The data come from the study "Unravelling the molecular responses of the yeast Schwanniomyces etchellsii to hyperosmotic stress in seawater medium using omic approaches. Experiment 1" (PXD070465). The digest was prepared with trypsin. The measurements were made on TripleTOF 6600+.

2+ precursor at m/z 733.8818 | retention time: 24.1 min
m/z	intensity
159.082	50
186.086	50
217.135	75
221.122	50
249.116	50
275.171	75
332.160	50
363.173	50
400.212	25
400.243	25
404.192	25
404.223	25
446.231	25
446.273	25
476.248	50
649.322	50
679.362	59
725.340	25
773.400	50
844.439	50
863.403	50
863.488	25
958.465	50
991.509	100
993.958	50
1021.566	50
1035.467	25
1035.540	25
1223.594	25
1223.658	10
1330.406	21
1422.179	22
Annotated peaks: y3 (404.192) | b4 (476.248) | y6 (773.400) | y7 (844.439) | y8 (991.509)
Peptide call: TFNLFANVRPC(cam)K
P(correct): 0.90
PTMs: carbamidomethylation on C11; Chemical formula: C66H103N19O17S; Precursor mass error: -0.7 ppm; Explained intensity: 21%; Precursor neutral mass: 1465.749 Da